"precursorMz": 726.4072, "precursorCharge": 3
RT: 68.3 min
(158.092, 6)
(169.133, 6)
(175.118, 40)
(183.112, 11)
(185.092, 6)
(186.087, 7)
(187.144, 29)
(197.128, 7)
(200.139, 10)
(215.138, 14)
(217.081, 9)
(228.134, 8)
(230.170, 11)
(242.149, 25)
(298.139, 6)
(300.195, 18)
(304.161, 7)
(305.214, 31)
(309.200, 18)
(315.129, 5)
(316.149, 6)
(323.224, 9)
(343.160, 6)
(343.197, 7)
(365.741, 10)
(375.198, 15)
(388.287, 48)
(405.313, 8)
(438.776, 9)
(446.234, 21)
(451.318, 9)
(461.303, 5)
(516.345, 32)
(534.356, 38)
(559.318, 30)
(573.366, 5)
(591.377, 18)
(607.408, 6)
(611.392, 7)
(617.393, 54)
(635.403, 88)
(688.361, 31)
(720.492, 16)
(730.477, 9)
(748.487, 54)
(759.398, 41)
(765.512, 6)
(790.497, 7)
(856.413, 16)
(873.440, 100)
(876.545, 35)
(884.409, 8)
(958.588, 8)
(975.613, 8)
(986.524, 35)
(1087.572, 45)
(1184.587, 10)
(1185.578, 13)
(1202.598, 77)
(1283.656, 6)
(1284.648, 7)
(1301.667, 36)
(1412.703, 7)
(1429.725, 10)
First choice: (+304.21)-KTTLQVDTLNAELAAER
Probability correct: 50%
Other possibilities: K(+304.21)TTLQVDTLNAELAAER (50%)
The fragments leave the site open.
Observed mass: 2176.200 Da
Assignments (top candidate): y1-NH3 (158.09), y1 (175.12), internal NA (186.09), internal TL-CO (187.14), internal TL-H2O (197.13), internal QV-CO (200.14), internal TL (215.14), internal DT (217.08), internal QV (228.13), internal LQ (242.15), internal VDT-H2O (298.14), y2 (304.16), whole tag (305.21), b3-H2O^2 (309.20), internal NAE (315.13), internal VDT (316.15), internal QVD (343.16), internal TLQ (343.20), b4-H2O^2 (365.74), y3 (375.20), a1 (405.31), b5^2 (438.78), y4 (446.23), b2-H2O (516.35), b2 (534.36), y5 (559.32), a3 (607.41), b3-H2O (617.39), b3 (635.40), y6 (688.36), a4 (720.49), b4-H2O (730.48), b4 (748.49), y7 (759.40), y8-NH3 (856.41), y8 (873.44), b5 (876.55), b6-NH3 (958.59), b6 (975.61), y9 (986.52), y10 (1087.57), y11-H2O (1184.59), y11-NH3 (1185.58), y11 (1202.60), y12-H2O (1283.66), y12-NH3 (1284.65), y12 (1301.67), y13-NH3 (1412.70), y13 (1429.73)

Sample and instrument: Sample source (organism): Homo sapiens. Cleavage enzyme: trypsin. The fragmentation method was HCD, and the measurements were made on Orbitrap Exploris 480.